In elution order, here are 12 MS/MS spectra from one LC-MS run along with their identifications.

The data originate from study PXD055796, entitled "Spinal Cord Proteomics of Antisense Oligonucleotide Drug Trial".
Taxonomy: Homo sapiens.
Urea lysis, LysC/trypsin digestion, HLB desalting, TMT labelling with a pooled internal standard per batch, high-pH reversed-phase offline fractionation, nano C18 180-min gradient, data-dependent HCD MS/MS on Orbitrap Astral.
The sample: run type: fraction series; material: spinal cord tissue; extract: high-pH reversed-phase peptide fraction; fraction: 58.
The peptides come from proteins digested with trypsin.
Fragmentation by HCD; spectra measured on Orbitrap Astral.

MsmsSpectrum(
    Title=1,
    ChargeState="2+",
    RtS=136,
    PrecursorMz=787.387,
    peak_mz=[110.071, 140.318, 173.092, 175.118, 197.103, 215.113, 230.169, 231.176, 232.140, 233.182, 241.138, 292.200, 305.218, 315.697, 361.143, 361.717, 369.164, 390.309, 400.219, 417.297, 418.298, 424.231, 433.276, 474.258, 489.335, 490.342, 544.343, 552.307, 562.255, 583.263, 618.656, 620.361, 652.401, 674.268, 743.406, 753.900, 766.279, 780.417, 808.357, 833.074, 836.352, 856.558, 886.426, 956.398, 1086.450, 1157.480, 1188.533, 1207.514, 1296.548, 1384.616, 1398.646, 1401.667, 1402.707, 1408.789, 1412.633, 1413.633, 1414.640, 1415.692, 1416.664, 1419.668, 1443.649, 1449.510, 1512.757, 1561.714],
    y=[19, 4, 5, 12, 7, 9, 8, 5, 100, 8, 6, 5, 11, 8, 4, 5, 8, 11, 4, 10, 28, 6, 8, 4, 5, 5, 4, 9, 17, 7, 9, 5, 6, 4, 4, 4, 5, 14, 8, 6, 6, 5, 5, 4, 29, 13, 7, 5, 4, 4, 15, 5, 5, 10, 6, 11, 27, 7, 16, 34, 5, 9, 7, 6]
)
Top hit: (+304.21)-LAYSGSESGADGR [99%]
Modified residues: a TMTpro tag on the N-terminus | Calculated mass: 1572.7705 Da | From protein: Uncharacterized protein KIAA0930 (KIAA0930, Q6ICG6) | Location: 59-71 | Species: Homo sapiens
Assignments: y1 (175.118), y2-17 (215.113), y2 (232.140), b1 (418.298), b2 (489.335), y6 (562.255), b3 (652.401), y7-17 (674.268)

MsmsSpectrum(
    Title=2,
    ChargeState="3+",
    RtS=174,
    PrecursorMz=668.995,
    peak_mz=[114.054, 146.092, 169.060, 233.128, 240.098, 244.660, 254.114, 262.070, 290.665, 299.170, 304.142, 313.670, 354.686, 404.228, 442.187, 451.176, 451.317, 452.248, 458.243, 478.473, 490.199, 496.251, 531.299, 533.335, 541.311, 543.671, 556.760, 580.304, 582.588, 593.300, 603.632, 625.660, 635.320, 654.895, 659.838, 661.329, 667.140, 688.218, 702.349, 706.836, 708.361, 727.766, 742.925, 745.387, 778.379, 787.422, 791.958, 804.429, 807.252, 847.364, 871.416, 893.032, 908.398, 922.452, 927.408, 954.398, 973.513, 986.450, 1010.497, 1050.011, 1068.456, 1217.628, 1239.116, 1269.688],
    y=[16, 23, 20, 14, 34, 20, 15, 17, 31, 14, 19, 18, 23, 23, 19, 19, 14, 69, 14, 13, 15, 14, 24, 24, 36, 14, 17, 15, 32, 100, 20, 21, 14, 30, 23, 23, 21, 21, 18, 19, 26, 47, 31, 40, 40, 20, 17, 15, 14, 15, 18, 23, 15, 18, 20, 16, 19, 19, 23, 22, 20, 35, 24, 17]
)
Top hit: (+304.21)-M(+15.99)QQYDLQGQPYGTR [99%]
Modified residues: a TMTpro tag on the N-terminus and oxidation on M1 | Calculated mass: 2003.9696 Da | From protein: BOS complex subunit NCLN (NCLN, Q969V3) | Location: 51-64 | Species: Homo sapiens
Assignments: int. LQG (299.170), b1 (452.248), y4 (496.251), b2 (580.304), y5 (593.300), b3 (708.361), y7 (778.379), b4 (871.416), b5-64 (922.452), b5 (986.450)

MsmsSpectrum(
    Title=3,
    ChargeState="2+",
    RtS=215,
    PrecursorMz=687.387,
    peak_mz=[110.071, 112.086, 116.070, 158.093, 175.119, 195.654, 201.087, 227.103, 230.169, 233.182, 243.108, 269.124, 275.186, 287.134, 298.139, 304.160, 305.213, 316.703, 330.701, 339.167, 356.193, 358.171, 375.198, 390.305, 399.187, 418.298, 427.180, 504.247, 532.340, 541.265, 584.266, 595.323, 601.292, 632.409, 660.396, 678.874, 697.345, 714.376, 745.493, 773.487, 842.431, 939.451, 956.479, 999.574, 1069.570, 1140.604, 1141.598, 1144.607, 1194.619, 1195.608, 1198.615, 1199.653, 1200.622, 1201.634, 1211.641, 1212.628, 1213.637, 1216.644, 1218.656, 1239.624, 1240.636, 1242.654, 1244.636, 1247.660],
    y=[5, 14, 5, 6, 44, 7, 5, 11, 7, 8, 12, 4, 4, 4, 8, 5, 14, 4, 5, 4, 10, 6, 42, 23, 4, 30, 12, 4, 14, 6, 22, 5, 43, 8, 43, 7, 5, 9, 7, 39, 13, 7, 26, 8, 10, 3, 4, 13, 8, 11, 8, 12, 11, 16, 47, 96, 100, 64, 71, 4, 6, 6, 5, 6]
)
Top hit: (+304.21)-INQLPEAER [99%]
Modified residues: a TMTpro tag on the N-terminus | Calculated mass: 1372.7635 Da | From protein: Transmembrane protein 126A (TMEM126A, Q9H061) | Location: 21-29 | Species: Homo sapiens
Assignments: immonium R-17 (112.086), y1-17 (158.093), y1 (175.119), y2-17 (287.134), int. PEA (298.139), y2 (304.160), tag ion (305.213), int. NQL (356.193), y3-17 (358.171), y3 (375.198), a1 (390.305), b1 (418.298), int. PEAE (427.180), y4 (504.247), b2 (532.340), y5-17 (584.266), y5 (601.292), a3 (632.409), b3 (660.396), precursor-17^2+ (678.874), y6-17 (697.345), y6 (714.376), b4 (773.487), y7 (842.431), y8-17 (939.451), y8 (956.479), b6 (999.574), b8 (1199.653)

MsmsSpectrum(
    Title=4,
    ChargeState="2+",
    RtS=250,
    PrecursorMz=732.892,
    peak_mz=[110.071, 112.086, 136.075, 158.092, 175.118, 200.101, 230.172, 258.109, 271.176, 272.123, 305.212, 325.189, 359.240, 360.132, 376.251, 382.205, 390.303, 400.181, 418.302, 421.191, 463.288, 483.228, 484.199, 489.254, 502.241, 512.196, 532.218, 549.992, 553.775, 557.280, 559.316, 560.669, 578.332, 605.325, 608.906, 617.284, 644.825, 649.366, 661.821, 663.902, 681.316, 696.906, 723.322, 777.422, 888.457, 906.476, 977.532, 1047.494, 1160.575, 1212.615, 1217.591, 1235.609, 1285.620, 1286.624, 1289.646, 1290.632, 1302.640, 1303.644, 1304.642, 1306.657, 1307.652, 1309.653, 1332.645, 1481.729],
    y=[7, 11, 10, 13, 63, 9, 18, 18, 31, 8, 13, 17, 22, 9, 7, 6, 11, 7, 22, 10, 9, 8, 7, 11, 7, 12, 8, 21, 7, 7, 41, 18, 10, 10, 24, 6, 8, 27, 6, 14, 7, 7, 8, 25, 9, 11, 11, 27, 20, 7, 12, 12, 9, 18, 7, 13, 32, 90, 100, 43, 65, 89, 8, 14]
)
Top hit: (+304.21)-LC(+57.02)AQEAEALR [99%]
Modified residues: a TMTpro tag on the N-terminus and carbamidomethylation on C2 | Calculated mass: 1463.7727 Da | From protein: Synemin (SYNM, O15061) | Location: 229-238 | Species: Homo sapiens
Assignments: immonium R-17 (112.086), y1-17 (158.092), y1 (175.118), y2-17 (271.176), int. AEA (272.123), tag ion (305.212), y3 (359.240), int. C(+57.02)AQ (360.132), a1 (390.303), int. AQEA (400.181), b1 (418.302), y5 (559.316), b2 (578.332), b3 (649.366), b4 (777.422), b5-18 (888.457), b5 (906.476), y9 (1047.494), b8-17 (1160.575)

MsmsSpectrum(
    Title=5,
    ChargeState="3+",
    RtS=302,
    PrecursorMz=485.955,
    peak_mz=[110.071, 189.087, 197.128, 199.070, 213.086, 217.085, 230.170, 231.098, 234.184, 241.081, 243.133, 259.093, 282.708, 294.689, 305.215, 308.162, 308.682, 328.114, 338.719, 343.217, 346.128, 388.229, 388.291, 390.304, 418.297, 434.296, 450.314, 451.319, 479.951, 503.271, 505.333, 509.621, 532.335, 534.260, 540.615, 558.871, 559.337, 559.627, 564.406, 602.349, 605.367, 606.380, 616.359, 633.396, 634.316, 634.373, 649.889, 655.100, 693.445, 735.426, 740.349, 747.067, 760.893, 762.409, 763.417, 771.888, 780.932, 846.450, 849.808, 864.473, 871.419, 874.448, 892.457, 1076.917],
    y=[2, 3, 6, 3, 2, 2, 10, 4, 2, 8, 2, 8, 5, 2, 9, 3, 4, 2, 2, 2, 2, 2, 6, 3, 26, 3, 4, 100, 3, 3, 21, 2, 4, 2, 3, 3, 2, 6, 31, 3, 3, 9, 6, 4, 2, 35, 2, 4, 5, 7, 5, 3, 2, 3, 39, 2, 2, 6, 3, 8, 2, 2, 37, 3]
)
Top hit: (+304.21)-LSEEELK(+304.21) [85%]; alternatively (+304.21)-ISEEEIK(+304.21) [10%]
Mass alone cannot separate the I and L versions.
Modified residues: a TMTpro tag on the N-terminus and a TMTpro tag on K7 | Calculated mass: 1454.8478 Da
Assignments under the best match: int. EE-28 (231.098), int. EE-18 (241.081), int. EL (243.133), int. EE (259.093), y2^2+ (282.708), tag ion (305.215), a1 (390.304), b1 (418.297), y1-17 (434.296), y1 (451.319), precursor-18^3+ (479.951), b2 (505.333), y2 (564.406), a3 (606.380), b3-18 (616.359), b3 (634.373), y3 (693.445), a4 (735.426), b4 (763.417), b5-18 (874.448), b5 (892.457)

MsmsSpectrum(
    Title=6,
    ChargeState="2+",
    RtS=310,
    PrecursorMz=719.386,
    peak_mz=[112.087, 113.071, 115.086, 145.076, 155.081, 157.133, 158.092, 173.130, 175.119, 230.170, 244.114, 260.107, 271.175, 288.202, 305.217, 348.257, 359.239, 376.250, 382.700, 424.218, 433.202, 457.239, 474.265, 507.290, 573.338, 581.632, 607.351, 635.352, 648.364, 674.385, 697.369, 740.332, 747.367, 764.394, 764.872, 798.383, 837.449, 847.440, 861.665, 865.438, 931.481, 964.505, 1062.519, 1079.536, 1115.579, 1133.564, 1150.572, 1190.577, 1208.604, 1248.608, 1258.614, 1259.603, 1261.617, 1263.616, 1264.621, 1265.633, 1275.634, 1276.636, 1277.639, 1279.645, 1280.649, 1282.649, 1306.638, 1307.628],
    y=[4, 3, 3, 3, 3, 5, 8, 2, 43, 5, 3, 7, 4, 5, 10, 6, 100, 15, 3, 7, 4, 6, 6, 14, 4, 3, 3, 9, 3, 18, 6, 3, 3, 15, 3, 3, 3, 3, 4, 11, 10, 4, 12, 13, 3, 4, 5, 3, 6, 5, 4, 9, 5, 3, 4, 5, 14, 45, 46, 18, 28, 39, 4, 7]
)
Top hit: (+304.21)-AMQETVDALR [99%]
Modified residues: a TMTpro tag on the N-terminus | Calculated mass: 1436.7618 Da | From protein: Kinesin-like protein KIF21A (KIF21A, Q7Z4S6) | Location: 441-450 | Species: Homo sapiens
Assignments: immonium R-17 (112.087), y1-17 (158.092), y1 (175.119), int. MQ (260.107), y2-17 (271.175), y2 (288.202), a1 (348.257), y3 (359.239), b1 (376.250), y4-17 (457.239), y4 (474.265), b2 (507.290), y5 (573.338), a3 (607.351), b3 (635.352), y6 (674.385), b4-17 (747.367), b4 (764.394), a5 (837.449), b5 (865.438), y8 (931.481), b6 (964.505), y9 (1062.519), b7 (1079.536), b8 (1150.572)

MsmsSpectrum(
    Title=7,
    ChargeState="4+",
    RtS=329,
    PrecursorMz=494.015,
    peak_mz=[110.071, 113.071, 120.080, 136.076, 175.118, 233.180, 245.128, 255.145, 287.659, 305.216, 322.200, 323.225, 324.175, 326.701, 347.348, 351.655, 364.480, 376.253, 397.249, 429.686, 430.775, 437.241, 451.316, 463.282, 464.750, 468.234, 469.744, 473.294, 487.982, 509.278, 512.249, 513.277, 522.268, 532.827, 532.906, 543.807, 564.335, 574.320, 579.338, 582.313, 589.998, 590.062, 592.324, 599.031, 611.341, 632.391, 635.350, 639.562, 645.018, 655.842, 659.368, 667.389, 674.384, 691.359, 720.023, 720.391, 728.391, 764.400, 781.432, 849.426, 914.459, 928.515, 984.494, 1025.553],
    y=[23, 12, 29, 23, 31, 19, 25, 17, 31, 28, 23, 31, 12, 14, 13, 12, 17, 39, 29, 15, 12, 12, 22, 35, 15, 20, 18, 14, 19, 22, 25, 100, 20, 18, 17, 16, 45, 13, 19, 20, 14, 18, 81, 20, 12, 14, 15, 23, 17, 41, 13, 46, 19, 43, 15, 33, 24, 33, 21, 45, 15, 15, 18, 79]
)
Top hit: (+304.21)-ASEAGEVPFNHEILR [99%]
Modified residues: a TMTpro tag on the N-terminus | Calculated mass: 1972.0339 Da | From protein: COP9 signalosome complex subunit 6 (COPS6, Q7L5N1) | Location: 244-258 | Species: Homo sapiens
Assignments: immonium H (110.071), immonium F (120.080), y1 (175.118), int. PF (245.128), tag ion (305.216), b1 (376.253), b2 (463.282), y7^2+ (464.750), y8^2+ (513.277), a3 (564.335), b3-18 (574.320), b3 (592.324), y11^2+ (655.842), y5 (667.389), y12^2+ (691.359), b5 (720.391), y6-17 (764.400), y6 (781.432), b6 (849.426), y7 (928.515), y8 (1025.553)

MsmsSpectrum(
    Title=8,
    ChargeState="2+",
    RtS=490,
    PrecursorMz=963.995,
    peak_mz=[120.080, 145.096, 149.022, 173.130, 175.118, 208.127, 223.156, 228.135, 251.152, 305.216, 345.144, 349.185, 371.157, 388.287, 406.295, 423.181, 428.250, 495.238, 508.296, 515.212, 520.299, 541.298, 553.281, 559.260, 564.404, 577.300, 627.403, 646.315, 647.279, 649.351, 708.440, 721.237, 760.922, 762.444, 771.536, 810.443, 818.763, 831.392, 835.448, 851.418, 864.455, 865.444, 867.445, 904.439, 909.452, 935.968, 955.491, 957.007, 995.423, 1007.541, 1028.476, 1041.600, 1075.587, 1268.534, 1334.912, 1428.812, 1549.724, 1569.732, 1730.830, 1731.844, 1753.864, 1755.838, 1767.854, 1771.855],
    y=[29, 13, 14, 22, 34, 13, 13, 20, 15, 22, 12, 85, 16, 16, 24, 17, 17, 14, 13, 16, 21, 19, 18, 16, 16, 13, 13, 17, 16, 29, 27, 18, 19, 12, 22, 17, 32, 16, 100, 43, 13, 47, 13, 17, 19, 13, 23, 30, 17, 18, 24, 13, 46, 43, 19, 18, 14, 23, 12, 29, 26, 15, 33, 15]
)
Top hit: (+304.21)-NESTVLDLSSIDSSR [90%]
Modified residues: a TMTpro tag on the N-terminus | Calculated mass: 1925.9867 Da | From protein: BTB/POZ domain-containing protein 8 (BTBD8, Q5XKL5) | Location: 1510-1524 | Species: Homo sapiens
Assignments: y1 (175.118), tag ion (305.216), y3 (349.185), a2 (520.299), y5 (577.300), y6-18 (646.315), b5 (835.448), y8 (864.455), precursor-17^2+ (955.491)

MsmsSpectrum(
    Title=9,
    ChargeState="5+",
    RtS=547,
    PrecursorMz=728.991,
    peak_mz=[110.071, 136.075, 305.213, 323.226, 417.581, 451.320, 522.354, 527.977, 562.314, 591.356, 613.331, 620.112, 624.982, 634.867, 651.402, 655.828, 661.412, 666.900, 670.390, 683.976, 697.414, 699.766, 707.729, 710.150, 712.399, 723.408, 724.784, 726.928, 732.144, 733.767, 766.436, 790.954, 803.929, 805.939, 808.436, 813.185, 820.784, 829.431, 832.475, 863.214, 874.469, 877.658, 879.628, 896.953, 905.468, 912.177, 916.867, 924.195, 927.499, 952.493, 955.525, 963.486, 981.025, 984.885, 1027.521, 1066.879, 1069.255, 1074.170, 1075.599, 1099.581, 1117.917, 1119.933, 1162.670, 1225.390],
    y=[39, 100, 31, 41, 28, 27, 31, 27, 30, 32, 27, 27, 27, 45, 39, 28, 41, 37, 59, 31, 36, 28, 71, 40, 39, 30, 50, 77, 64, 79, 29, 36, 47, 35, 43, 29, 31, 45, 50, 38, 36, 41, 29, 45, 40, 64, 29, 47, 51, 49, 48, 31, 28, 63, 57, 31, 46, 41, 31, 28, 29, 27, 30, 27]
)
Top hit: (+304.21)-SK(+304.21)EVESALQTVDLNEGDAAPEPTEAK(+304.21) [90%]
Modified residues: a TMTpro tag on the N-terminus, a TMTpro tag on K2 and a TMTpro tag on K26 | Calculated mass: 3639.9301 Da | From protein: Breast carcinoma-amplified sequence 1 (BCAS1, O75363) | Location: 406-431 | Species: Homo sapiens
Assignments: tag ion (305.213), y1 (451.320), y2 (522.354), b5^2+ (591.356), b6^2+ (634.867), y3 (651.402), b7^2+ (670.390), b8^2+ (726.928), b9^2+ (790.954), y5-17 (832.475), y7 (1075.599)

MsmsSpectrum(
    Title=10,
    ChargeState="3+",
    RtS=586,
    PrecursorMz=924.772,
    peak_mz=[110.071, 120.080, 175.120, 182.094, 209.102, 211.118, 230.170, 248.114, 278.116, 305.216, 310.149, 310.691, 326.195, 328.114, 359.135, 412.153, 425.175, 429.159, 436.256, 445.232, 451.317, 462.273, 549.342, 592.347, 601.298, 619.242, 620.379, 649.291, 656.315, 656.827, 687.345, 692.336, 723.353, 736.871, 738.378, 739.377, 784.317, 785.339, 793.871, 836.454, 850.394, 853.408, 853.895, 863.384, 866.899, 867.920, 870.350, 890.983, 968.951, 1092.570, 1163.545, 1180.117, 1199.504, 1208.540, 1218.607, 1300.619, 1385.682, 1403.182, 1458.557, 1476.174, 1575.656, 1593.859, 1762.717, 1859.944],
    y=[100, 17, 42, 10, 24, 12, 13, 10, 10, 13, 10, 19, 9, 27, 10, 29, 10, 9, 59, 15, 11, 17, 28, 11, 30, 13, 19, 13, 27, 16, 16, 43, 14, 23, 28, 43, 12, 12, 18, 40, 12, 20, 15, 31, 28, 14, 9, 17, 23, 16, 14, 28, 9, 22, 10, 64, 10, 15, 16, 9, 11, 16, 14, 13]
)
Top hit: (+304.21)-MIATDPDDTHAYNVADFESLSR [90%]
Modified residues: a TMTpro tag on the N-terminus | Calculated mass: 2771.3033 Da | From protein: Collagen alpha-1(XII) chain (COL12A1, Q99715) | Location: 1345-1366 | Species: Homo sapiens
Assignments: immonium H (110.071), immonium F (120.080), y1 (175.120), int. HA (209.102), int. YN (278.116), tag ion (305.216), int. DPD (328.114), b1 (436.256), y4 (462.273), b2 (549.342), b3 (620.379), b10-18^2+ (692.336), y6 (738.378), b5 (836.454), y7 (853.408), y15-18^2+ (853.895), b13-17^2+ (866.899), y17^2+ (968.951), y11 (1300.619)

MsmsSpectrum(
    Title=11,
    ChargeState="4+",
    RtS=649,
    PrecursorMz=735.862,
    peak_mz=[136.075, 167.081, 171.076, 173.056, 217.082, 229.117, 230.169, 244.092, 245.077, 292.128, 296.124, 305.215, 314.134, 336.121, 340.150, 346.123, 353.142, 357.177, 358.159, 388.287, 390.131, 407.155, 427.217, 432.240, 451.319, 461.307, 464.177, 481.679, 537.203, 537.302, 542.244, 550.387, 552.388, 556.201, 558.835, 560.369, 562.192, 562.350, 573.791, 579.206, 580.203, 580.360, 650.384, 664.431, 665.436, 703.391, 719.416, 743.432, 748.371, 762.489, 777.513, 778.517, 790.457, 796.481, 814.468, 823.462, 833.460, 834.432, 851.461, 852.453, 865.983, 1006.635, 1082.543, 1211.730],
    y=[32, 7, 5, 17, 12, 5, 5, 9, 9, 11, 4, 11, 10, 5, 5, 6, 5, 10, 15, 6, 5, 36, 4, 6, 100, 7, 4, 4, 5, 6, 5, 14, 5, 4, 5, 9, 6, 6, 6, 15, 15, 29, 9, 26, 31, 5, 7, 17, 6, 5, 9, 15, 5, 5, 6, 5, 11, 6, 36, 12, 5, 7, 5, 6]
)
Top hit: (+304.21)-MTLSNPSELDELM(+15.99)SEEAYEK(+304.21) [90%]
Modified residues: a TMTpro tag on the N-terminus, oxidation on M13 and a TMTpro tag on K20 | Calculated mass: 2939.4277 Da | From protein: Glycine cleavage system H protein, mitochondrial (GCSH, P23434) | Location: 147-166 | Species: Homo sapiens
Assignments: immonium Y (136.075), int. PSE-18 (296.124), tag ion (305.215), int. PSE (314.134), int. ELD-18 (340.150), int. SEE (346.123), int. ELD (358.159), int. PSEL (427.217), y1 (451.319), b2 (537.302), int. PSELD (542.244), y2-18 (562.350), y2 (580.360), b3 (650.384), b4-18 (719.416), y3 (743.432), y4 (814.468), a5 (823.462), b5-18 (833.460), b5-17 (834.432), b5 (851.461)

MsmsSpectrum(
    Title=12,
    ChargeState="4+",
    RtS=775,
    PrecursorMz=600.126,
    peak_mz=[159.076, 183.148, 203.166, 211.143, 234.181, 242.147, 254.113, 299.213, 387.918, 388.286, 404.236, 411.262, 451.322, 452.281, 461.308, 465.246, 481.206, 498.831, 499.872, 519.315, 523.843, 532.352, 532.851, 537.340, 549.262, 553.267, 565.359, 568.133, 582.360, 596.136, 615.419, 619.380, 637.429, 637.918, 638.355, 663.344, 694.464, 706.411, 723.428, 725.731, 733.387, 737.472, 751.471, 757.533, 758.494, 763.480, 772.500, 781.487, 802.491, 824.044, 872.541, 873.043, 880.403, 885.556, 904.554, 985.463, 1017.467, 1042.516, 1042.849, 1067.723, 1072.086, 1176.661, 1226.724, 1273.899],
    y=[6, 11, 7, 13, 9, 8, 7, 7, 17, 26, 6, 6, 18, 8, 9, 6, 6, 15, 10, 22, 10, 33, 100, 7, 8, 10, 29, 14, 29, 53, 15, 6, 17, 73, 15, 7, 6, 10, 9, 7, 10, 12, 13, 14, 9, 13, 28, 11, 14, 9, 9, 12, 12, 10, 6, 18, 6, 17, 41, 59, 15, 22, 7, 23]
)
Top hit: (+304.21)-VDLK(+304.21)PLLSSLSANK(+304.21) [99%]
Modified residues: a TMTpro tag on the N-terminus, a TMTpro tag on K4 and a TMTpro tag on K14 | Calculated mass: 2396.4824 Da | From protein: Eukaryotic translation initiation factor 4E transporter (EIF4ENIF1, Q9NRA8) | Location: 407-420 | Species: Homo sapiens
Assignments: int. PLLS (411.262), y1 (451.322), b2 (519.315), b4-18^2+ (523.843), b4^2+ (532.851), y2 (565.359), y3-17 (619.380), b6^2+ (637.918), b7^2+ (694.464), y4-17 (706.411), y4 (723.428), b9-18^2+ (772.500), b9^2+ (781.487), b11-18^2+ (872.541), b11-17^2+ (873.043)